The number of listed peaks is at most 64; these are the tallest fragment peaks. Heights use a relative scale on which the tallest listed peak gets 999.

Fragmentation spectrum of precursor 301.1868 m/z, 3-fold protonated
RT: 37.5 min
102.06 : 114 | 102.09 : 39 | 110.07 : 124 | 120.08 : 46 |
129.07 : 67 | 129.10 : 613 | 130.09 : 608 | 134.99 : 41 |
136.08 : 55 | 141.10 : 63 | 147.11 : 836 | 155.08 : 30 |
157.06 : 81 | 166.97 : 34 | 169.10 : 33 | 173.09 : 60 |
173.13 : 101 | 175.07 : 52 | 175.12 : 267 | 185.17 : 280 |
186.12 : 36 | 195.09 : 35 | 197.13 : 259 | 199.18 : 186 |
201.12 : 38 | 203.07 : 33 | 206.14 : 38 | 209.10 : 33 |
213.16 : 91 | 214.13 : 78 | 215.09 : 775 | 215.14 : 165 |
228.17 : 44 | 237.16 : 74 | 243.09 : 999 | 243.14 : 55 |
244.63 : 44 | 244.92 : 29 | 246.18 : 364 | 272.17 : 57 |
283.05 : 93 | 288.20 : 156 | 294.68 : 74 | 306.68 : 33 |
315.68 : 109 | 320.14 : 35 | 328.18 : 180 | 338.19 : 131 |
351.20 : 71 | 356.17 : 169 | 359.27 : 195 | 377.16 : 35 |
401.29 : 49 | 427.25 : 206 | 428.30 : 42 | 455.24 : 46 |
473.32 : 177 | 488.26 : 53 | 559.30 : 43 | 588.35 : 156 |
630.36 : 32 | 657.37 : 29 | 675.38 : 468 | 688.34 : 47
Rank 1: LISDK[Carbamidomethyl]IR
Reliability: fairly high, 90%
Alternative assignments: n/a
PTMs: carbamidomethylation on K5 | Chemical formula: C39H72N12O12 | Calculated mass: 900.5393 Da | Error: -0.8 ppm | Bond coverage: 5 of 6 | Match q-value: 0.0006 | Protein: 30K protein 24 (101735775, H9B457) | Organism: Bombyx mori | Observed mass: 900.539 Da
Assignments: {"175.12": "y1", "199.18": "a2", "237.16": "y3++", "288.20": "y2", "294.68": "y4++", "338.19": "y5++", "473.32": "y3", "588.35": "y4", "657.37": "y5-H2O", "675.38": "y5"}

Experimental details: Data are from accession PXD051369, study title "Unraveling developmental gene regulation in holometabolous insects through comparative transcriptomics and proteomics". Material from Bombyx mori was analysed. Experimental condition: material: whole animal; time: egg, freshly laid (white); stage: egg. The protease used was trypsin. Recorded with HCD fragmentation (instrument: Orbitrap Exploris 480).